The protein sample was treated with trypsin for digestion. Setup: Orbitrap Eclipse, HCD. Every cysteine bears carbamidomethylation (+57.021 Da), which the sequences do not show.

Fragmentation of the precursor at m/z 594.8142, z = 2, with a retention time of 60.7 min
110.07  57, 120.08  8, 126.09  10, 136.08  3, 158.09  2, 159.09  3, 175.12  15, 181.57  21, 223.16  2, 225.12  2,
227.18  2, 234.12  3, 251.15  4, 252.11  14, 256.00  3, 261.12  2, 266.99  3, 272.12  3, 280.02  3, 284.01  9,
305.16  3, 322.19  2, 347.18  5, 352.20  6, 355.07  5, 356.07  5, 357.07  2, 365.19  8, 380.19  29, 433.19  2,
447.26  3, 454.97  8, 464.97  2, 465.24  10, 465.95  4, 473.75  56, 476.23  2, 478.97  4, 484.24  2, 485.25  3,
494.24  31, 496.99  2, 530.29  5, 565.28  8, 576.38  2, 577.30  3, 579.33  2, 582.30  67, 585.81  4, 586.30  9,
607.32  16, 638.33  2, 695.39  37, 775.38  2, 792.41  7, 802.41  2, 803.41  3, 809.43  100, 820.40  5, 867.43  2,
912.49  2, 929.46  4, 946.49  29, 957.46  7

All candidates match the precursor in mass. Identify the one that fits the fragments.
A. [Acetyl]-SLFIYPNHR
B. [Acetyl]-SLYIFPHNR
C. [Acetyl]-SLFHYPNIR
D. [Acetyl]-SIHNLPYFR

D ([Acetyl]-SIHNLPYFR). b and y ions matched in the spectrum: 4 for A, 4 for B, 4 for C and 13 for D.

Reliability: probable, 90%
Interpreted peaks: {"110.07": "immonium H", "120.08": "immonium F", "136.08": "immonium Y", "158.09": "y1-17", "175.12": "y1", "223.16": "internal IH-28", "225.12": "b2-18", "251.15": "internal IH", "252.11": "internal HN", "261.12": "internal PY", "305.16": "y2-17", "322.19": "y2", "352.20": "a3", "365.19": "internal IHN", "380.19": "b3", "465.24": "y7-17^2", "473.75": "y7^2", "476.23": "b4-18", "485.25": "y3", "494.24": "b4", "530.29": "y8^2", "565.28": "y4-17", "579.33": "a5", "582.30": "y4", "585.81": "precursor-18^2", "586.30": "precursor-17^2", "607.32": "b5", "695.39": "y5", "792.41": "y6-17", "809.43": "y6", "867.43": "b7", "929.46": "y7-17", "946.49": "y7"}